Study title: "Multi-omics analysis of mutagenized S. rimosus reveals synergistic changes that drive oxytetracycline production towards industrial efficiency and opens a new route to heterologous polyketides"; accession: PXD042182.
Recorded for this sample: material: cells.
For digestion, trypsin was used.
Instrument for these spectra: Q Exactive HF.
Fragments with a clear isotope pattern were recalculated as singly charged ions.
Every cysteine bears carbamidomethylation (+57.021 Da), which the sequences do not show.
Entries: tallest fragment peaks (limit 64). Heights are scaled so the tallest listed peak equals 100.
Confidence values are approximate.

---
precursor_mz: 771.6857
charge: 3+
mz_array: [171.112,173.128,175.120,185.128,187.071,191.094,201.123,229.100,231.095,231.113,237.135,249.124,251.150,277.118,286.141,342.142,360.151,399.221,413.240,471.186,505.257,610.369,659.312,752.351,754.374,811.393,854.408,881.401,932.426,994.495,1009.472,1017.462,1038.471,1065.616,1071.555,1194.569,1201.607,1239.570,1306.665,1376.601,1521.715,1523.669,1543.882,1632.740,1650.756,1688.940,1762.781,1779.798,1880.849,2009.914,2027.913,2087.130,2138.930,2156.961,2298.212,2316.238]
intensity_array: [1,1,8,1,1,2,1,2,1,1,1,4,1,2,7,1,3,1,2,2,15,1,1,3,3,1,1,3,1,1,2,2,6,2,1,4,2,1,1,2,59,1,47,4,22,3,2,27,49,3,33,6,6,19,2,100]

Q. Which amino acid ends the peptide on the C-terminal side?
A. That is arginine (R).

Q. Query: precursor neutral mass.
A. 2312.035 Da, found by subtracting 1.00728 from the m/z and multiplying the difference by 3.

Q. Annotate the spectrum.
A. 175.12 [y1], 505.26 [y4], 1038.47 [y9], 1194.57 [y10], 1521.72 [y13], 1650.76 [y14], 1779.80 [y15], 1880.85 [y16], 2027.91 [y17], 2156.96 [y18], 286.14 [b3], 2138.93 [b19], 752.35 [y13-H2O 2+], 1632.74 [y14-H2O], 1762.78 [y15-NH3], 881.40 [y15-H2O 2+], 2009.91 [y17-H2O], 171.11 [internal GL], 231.11 [internal FT-H2O], 249.12 [internal FT], 277.12 [internal EF]

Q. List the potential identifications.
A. GVEFTEEPTERPYGTDCGLR
Confidence: 99%

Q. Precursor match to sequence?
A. Theoretical m/z = 771.6866, thus error = -1.1 ppm.

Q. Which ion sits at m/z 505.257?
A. The ion at m/z 505.257 is y4, corresponding to the last 4 residues (CGLR), charge 1+.